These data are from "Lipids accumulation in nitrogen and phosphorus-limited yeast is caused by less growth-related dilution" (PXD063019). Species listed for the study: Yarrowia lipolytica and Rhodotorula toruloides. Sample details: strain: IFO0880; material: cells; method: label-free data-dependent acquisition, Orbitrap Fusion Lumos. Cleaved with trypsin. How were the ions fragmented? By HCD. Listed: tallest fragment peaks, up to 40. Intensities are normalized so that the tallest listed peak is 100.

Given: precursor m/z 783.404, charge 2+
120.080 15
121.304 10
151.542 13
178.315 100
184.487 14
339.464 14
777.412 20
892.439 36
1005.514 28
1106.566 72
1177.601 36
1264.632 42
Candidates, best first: {"TSLSATIDSDLSSLR": "90%"}
Modified residues: none | Matched intensity: 58% | Backbone bonds with an ion: 6 of 14 | Observed mass: 1564.793 Da
Peak identities: 777.41 is y7, 892.44 is y8, 1005.51 is y9, 1106.57 is y10, 1177.60 is y11, 1264.63 is y12